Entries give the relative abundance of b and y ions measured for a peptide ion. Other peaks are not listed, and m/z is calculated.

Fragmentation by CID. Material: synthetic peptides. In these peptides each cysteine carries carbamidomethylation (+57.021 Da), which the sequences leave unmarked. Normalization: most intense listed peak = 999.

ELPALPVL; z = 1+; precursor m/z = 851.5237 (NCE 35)
524.308/999 = b5;609.397/629 = y6;328.223/280 = y3;411.224/160 = b4;720.429/160 = b7;441.307/50 = y4;621.361/30 = b6

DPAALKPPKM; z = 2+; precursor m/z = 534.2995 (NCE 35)
476.786/999 = y9(2+);468.245/290 = b5;713.438/280 = y6;472.259/270 = y4;355.161/210 = b4;600.354/200 = y5;784.475/190 = y7;284.124/170 = b3
459.774/120 = b9(2+);428.260/80 = y8(2+);855.512/60 = y8;213.087/40 = b2;596.340/40 = b6;693.393/20 = b7;918.541/20 = b9;278.153/10 = y2
375.206/10 = y3;392.741/10 = y7(2+)

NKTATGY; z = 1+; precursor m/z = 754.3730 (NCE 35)
516.278/999 = b5;415.230/889 = b4;573.299/769 = b6;344.193/519 = b3;512.235/440 = y5;243.145/320 = b2;340.150/280 = y3;640.330/260 = y6
411.187/40 = y4;239.103/30 = y2

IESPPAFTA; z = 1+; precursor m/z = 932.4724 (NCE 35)
603.314/999 = y6;690.346/769 = y7;742.377/679 = b7;843.425/360 = b8;595.309/100 = b6;506.261/60 = y5

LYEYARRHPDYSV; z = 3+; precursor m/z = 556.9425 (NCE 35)
696.836/999 = y11(2+);778.368/719 = y12(2+);776.371/549 = b12(2+);732.855/240 = b11(2+);651.323/180 = b10(2+);632.315/100 = y10(2+);277.155/80 = b2;545.283/60 = b8(2+)
580.261/60 = y5;205.118/30 = y2;368.182/20 = y3

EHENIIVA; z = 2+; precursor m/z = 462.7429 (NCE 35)
418.219/999 = b7(2+);736.362/330 = b6;189.123/120 = y2;368.685/50 = b6(2+);623.278/40 = b5;835.431/30 = b7;302.207/20 = y3